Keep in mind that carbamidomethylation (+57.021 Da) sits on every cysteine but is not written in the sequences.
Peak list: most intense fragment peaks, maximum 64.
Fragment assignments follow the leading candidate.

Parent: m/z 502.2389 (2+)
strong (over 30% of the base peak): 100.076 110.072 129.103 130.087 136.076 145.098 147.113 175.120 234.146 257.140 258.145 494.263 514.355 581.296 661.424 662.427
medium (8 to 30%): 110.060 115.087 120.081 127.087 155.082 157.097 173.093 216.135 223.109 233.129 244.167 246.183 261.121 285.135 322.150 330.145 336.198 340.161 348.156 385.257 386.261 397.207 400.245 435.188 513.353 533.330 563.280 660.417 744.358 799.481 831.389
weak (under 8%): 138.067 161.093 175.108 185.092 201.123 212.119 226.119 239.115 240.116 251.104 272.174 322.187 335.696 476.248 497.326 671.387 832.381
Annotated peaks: [(147.11, "y1+"), (234.15, "y2+"), (397.21, "y3+"), (494.26, "y4+"), (581.30, "y5+"), (744.36, "y6+"), (831.39, "y7+"), (173.09, "b2+"), (129.10, "y1-H2O+"), (130.09, "y1-NH3+"), (216.14, "y2-H2O+"), (476.25, "y4-H2O+"), (563.28, "y5-H2O+"), (155.08, "b2-H2O+"), (145.10, "a2+"), (330.15, "internal-YSP-H2O"), (348.16, "internal-YSP"), (435.19, "internal-SYSP"), (136.08, "imm Y")]
Call: ATSYSPYSK
Confidence in the match: 99%
Alternative assignments: none
Elemental formula: C45H66N10O16 | Theoretical neutral mass: 1002.4658 Da | Bonds covered: 7 of 8 | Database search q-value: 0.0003 | Protein: Cytidine deaminase (NCU08359, Q7SGQ6) | Neutral mass: 1002.463 Da | Order not shown by the fragments: A1-T2

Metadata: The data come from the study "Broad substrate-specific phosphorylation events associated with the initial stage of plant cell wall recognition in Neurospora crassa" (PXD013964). The material is from Neurospora crassa. The sample: strain: FGSC 2489; genotype: wild type; medium: Vogel's salts, pre-grown on 2% sucrose; treatment: cellobiose; dose: 0.5%; time: 2 minute. The protease here was trypsin. Spectra were acquired on Q Exactive.